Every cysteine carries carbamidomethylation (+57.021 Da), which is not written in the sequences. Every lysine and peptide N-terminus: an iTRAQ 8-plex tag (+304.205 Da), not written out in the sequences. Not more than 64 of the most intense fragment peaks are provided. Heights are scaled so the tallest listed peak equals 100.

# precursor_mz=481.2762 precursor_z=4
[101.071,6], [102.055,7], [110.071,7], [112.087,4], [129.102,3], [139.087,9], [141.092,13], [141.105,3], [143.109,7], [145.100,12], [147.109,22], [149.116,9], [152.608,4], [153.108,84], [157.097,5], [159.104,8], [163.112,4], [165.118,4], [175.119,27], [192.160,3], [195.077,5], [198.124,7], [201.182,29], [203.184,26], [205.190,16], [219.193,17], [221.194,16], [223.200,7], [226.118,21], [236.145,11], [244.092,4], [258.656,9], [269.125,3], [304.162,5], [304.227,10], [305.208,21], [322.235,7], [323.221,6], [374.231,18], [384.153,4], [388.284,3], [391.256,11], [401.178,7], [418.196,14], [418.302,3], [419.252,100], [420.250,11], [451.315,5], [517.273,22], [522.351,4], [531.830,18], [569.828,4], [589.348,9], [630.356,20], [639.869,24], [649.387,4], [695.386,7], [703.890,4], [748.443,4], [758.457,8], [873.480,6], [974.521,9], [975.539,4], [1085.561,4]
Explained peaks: b(1) = 419.252; y(1) = 175.119; y(8)²⁺ = 639.869; y(4) = 517.273; y(5) = 630.356; y(6)²⁺ = 531.830; a(1) = 391.256; y(7)²⁺ = 589.348; immonium E = 102.055; y(9)-NH3²⁺ = 695.386; y(3)-NH3 = 401.178; immonium Q = 101.071; y(2) = 304.162; y(9)²⁺ = 703.890; immonium R-NH3 = 112.087
Proposed peptide: NPQTDKLVNER
How sure: almost certain
Mods: only the fixed ones; Formula: C68[13C]14H140N24[15N]2O26; Calculated monoisotopic mass: 1921.0842 Da; Intensity explained: 34%; Cleavages seen: 9 of 10; Measured neutral mass: 1921.076 Da; Residues whose order the peaks leave open: V8-N9

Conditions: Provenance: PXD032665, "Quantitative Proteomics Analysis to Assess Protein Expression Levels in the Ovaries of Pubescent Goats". The sample was sourced from Capra hircus. Recorded for this sample: strain: Anhui white goat; material: ovary; itraq mix: prepubertal and pubertal ovaries. Enzyme: trypsin. Source instrument: Q Exactive HF.